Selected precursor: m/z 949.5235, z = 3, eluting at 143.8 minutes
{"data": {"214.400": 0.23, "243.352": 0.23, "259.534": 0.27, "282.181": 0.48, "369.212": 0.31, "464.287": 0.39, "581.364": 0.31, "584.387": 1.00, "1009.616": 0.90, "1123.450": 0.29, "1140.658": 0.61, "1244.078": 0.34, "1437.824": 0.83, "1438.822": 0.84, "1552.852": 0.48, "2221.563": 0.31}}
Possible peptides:
1. PLASIVSWAQAGLDPSIMGTGPIPAIRK: fairly confident, 90%
Calculated mass: 2845.5524 Da | Matched intensity: 79% | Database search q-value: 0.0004 | From protein: Acetyl-CoA acetyltransferase 2 (ACAT2, A0A671V3K3) | Location: 279-306 | Organism: Sparus aurata | Precursor neutral mass: 2845.549 Da
Explained peaks: y5 (584.387); y10 (1009.616); y14+i (1438.822); y14 (1437.824); y11 (1140.658); b3 (282.181); y15 (1552.852); b5-18 (464.287); b6 (581.364); b4 (369.212)

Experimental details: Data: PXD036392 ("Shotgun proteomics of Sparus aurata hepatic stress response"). Sample origin: Sparus aurata. Sample details: material: liver; trial: overcrowding; time: 54 days. Protein cleavage by trypsin. The mass spectrometer used for acquisition was Q Exactive.